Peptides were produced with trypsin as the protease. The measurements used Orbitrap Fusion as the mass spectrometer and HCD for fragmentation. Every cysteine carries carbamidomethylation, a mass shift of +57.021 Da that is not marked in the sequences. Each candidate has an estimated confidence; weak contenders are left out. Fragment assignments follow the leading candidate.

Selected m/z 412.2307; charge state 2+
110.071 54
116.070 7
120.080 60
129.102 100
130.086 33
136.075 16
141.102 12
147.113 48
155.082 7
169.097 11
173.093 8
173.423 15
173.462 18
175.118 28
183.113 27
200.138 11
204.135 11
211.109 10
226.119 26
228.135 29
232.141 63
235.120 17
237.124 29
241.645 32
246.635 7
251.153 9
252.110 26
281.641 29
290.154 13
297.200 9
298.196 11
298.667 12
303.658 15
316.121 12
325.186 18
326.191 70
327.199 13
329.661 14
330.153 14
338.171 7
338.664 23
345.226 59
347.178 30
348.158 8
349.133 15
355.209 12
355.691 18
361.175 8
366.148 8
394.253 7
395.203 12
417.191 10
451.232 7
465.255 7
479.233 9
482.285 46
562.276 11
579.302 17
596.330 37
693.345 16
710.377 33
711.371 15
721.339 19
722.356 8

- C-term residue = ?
  Arginine, written R.

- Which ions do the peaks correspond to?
  175.118: y1
232.141: y2
345.226: y3
482.285: y4
241.645: y4 2+
596.330: y5
298.667: y5 2+
710.377: y6
355.691: y6 2+
228.135: b2
479.233: b4
465.255: y4-NH3
579.302: y5-NH3
290.154: y5-NH3 2+
693.345: y6-NH3
347.178: y6-NH3 2+
211.109: b2-NH3
200.138: a2
110.071: immonium H

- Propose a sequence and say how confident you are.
  LNNHIGR, 99%